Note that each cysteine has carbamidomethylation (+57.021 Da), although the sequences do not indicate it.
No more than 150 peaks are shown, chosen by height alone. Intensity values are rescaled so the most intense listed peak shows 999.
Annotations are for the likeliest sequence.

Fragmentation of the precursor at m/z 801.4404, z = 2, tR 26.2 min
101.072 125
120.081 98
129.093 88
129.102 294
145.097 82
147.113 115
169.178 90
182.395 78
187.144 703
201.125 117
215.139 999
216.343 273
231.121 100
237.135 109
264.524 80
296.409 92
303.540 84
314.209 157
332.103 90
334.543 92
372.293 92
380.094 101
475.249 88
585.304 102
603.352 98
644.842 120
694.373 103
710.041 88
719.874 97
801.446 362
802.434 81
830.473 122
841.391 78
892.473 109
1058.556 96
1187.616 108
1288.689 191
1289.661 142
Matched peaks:
- 147.113: y1+
- 475.249: y4+
- 603.352: y5+
- 830.473: y7+
- 1187.616: y10+
- 1288.689: y11+
- 644.842: y11++
- 694.373: y12++
- 215.139: b2+
- 314.209: b3+
- 129.102: y1-H2O+
- 201.125: y2-NH3+
- 585.304: y10-H2O++
- 719.874: b13-NH3++
- 187.144: a2+
- 801.446: parent++
- 101.072: Q immonium
Candidate: TLVTELDNLKEQAK - 99%
Calculated mass: 1600.8672 Da | Share of listed intensity explained: 65% | Bond coverage: 7 of 13 | From protein: Sorting nexin/Vps5-like C-terminal domain-containing protein (H312_02974, A0A059EY26) | Species: Anncaliia algerae | Measured neutral mass: 1600.866 Da

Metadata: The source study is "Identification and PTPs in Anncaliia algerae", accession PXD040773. Sample organism: Anncaliia algerae. The study sought new polar tube proteins of the microsporidian Anncaliia algerae. Polar tubes were purified from germinated spores, and their proteins were extracted in three ways (total extract, SDS extract, and sequential SDS then DTT extract) and identified by LC-MS/MS. Sample details: material: purified polar tubes from germinated spores; extract: total extract: 2.5% SDS with 100 mM DTT. Cleavage enzyme: trypsin. The spectra come from Q Exactive HF, and fragmentation was by HCD.